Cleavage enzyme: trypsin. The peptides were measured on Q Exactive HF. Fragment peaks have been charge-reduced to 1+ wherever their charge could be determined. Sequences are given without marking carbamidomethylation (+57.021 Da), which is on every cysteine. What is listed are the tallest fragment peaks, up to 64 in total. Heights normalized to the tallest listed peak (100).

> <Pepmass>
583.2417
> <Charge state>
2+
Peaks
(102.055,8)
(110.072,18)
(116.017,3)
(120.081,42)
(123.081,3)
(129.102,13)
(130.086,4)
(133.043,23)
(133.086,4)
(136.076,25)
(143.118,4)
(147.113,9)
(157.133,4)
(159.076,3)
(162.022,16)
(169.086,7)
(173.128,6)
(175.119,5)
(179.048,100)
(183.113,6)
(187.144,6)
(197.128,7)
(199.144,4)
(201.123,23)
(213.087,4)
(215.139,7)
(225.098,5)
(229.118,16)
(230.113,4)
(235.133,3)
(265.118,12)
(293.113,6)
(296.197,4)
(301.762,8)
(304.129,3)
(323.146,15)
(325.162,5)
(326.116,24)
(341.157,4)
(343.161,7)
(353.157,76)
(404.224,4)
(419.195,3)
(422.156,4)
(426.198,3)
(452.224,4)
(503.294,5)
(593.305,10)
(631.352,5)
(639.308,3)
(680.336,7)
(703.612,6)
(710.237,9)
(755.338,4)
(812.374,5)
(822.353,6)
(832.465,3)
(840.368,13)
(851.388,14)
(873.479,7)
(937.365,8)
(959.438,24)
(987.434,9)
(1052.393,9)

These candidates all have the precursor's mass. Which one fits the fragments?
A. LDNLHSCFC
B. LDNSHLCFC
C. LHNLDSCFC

Candidate A: LDNLHSCFC.

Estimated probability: 0.99
Ion assignments:
110.072  Imm-H
120.081  Imm-F
133.043  Imm-C(cam)
179.048  y1
201.123  a2
225.098  HS internal
229.118  b2
326.116  y2
343.161  b3
452.224  NLHS internal
593.305  b5
680.336  b6
710.237  y5
812.374  a7
822.353  b7-H2O
840.368  b7
937.365  y7
959.438  a8
987.434  b8
1052.393  y8